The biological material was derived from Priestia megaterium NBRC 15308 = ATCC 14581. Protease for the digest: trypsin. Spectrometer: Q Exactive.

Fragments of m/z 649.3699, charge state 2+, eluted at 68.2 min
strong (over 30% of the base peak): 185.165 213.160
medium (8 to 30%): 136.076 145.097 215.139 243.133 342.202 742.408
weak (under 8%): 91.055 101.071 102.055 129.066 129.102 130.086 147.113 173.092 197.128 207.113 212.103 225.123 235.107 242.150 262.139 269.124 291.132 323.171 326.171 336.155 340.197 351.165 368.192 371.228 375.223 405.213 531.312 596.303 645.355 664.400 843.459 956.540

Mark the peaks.
147.11  y1 +K
262.14  y2 +D
375.22  y3 +I
531.31  y5 +GV
645.36  y6 +N
742.41  y7 +P
843.46  y8 +T
956.54  y9 +I
213.16  b2 +VI
342.20  b3 +E
129.10  y1-H2O
130.09  y1-NH3
185.17  a2
197.13  internal IT-H2O
212.10  internal PN
215.14  internal IT
225.12  internal IE-H2O
243.13  internal IE
269.12  internal PNG
368.19  internal PNGV
596.30  internal PNGVID
102.06  imm. E

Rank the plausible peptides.
VIEITPNGVIDK
Confidence: very strong, 99%